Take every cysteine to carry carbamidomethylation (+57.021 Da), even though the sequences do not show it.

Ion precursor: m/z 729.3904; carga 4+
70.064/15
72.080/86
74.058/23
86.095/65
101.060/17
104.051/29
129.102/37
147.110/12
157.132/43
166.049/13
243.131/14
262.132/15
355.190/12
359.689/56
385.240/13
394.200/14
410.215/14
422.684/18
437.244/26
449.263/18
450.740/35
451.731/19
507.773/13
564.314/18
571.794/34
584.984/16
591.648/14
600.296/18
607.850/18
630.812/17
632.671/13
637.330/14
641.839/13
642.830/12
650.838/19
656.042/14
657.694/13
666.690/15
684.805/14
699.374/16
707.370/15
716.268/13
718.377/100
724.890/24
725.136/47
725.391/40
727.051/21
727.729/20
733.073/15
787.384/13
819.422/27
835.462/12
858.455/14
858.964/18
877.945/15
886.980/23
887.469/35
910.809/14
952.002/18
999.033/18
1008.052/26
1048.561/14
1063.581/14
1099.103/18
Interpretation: ALNDHHVLLEGTLLKPNMVTPGSDSKK, high, 90%
Chemical formula: C127H212N36O40S
Precursor error: -2.0 ppm
Cleavages seen: 11 of 26
Fragment annotation:
m/z 70.06: imm P
m/z 72.08: imm V
m/z 86.10: imm L/I
m/z 104.05: imm M
m/z 129.10: y1-H2O+
m/z 157.13: a2+
m/z 243.13: internal-LE
m/z 359.69: y7++
m/z 394.20: b7++
m/z 410.22: y8++
m/z 450.74: b8++
m/z 571.79: b10++
m/z 591.65: y17+++
m/z 630.81: y12++
m/z 641.84: b12-H2O++
m/z 650.84: b12++
m/z 699.37: b19+++
m/z 707.37: b13++
m/z 718.38: y7+
m/z 724.89: prec-H2O++++
m/z 725.14: prec-NH3++++
m/z 725.39: prec-NH3++++ M+1
m/z 733.07: b20+++
m/z 787.38: b7+
m/z 819.42: y8+
m/z 858.46: y16++
m/z 858.96: y16++ M+1
m/z 886.98: y17++
m/z 910.81: y25+++
m/z 999.03: b18++
m/z 1008.05: y19++
m/z 1048.56: b19++
m/z 1099.10: b20++

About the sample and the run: Taxonomy: Morus alba. Recorded for this sample: material: suspension culture cells; extract: total protein, phenol extraction, tryptic digest. Protein digestion was performed with trypsin. Fragment spectra were generated by CID and measured on 6550 iFunnel Q-TOF LC/MS.